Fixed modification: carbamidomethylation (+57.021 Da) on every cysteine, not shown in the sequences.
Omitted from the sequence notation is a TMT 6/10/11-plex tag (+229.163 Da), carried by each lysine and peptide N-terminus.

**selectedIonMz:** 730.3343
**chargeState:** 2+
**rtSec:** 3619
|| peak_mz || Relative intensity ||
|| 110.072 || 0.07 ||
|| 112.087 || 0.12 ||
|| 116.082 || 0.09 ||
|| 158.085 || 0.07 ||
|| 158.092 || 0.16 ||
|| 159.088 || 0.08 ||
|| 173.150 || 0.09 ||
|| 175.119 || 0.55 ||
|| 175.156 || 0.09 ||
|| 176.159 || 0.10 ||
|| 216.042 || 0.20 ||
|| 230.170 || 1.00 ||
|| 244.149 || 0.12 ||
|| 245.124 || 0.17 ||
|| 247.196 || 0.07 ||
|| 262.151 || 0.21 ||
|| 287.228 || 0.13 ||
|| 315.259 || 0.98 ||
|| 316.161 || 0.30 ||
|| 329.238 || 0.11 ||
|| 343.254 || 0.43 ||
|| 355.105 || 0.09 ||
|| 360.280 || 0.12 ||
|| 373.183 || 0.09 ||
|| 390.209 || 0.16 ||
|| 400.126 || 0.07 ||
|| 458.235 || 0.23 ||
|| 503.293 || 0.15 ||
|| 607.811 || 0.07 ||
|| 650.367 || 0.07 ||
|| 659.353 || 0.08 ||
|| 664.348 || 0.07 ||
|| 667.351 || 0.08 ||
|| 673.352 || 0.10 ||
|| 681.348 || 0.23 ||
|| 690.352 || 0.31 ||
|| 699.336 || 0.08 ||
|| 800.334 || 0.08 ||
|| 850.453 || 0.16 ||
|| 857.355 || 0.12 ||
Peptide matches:
  IY[+79.9663]QY[+79.9663]IQSR	confident, 99%
PTMs: phosphorylation on Y2 and phosphorylation on Y4
Explained intensity: 61%
Observed mass: 1458.654 Da
Order not shown by the fragments: Y2-Y4
Explained peaks:
112.087	immonium R-NH3
158.092	y1-NH3
175.119	y1
216.042	immonium Y(ph)
230.170	tag ion
245.124	y2-NH3
262.151	y2
315.259	a1
343.254	b1
373.183	y3-NH3
390.209	y3
503.293	y4
681.348	p-H3PO4(2+)
857.355	y6-NH3

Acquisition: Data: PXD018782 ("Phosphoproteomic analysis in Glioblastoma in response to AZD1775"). The specimen is from Homo sapiens. Sample details: strain: patient-derived xenograft line GBM84; material: glioblastoma xenograft tumour tissue; health: glioblastoma; method: TMT6plex labelling. Protease for the digest: trypsin. Fragmentation used: HCD.